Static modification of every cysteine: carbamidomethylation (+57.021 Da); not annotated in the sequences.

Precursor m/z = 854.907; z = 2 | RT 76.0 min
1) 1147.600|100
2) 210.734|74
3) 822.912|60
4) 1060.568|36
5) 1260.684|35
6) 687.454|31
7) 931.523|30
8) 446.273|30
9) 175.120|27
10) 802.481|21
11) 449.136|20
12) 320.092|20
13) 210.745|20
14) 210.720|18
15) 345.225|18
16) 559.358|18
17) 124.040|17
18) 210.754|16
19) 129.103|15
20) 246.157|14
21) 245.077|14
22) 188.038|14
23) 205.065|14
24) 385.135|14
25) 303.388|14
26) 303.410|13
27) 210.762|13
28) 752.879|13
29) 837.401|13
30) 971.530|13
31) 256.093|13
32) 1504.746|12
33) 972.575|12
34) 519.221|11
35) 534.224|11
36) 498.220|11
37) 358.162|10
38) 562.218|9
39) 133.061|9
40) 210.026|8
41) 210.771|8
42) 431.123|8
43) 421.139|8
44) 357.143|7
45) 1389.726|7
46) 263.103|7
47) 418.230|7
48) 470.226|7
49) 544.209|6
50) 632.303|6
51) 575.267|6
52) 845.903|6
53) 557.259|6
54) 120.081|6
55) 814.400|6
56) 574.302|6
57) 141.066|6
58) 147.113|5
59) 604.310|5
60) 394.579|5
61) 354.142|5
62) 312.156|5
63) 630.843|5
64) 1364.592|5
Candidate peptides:
#1 GM[Oxidation]DELSEEDKLTVAR (firm, 99%)
Molecular formula: C69H117N19O29S; Calculated mass: 1707.7985 Da; Backbone bonds with an ion: 13 of 14; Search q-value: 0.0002; Neutral mass: 1707.799 Da; Cleavage: one end was not made by the enzyme; Residues the ladder does not order: G1-M2
Peaks accounted for:
- b2-CH4SO, 141.066
- y1, 175.120
- b2, 205.065
- int DE, 245.077
- y2, 246.157
- b3-CH4SO, 256.093
- b3, 320.092
- y3, 345.225
- int DEL, 358.162
- b4-CH4SO, 385.135
- a4, 421.139
- b4-H2O, 431.123
- y4, 446.273
- b4, 449.136
- b5-CH4SO, 498.220
- a5, 534.224
- b5-H2O, 544.209
- y5, 559.358
- b5, 562.218
- y10++, 574.302
- y11++, 630.843
- y6, 687.454
- y13++, 752.879
- y7, 802.481
- parent-CH4SO++, 822.912
- parent-H2O++, 845.903
- y8, 931.523
- y9, 1060.568
- y10, 1147.600
- y11, 1260.684
- b12, 1364.592
- y12, 1389.726
- y13, 1504.746

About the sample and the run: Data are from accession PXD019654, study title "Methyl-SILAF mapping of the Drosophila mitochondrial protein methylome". The sample was obtained from Drosophila melanogaster. The peptides come from proteins digested with trypsin. Fragmentation type: HCD.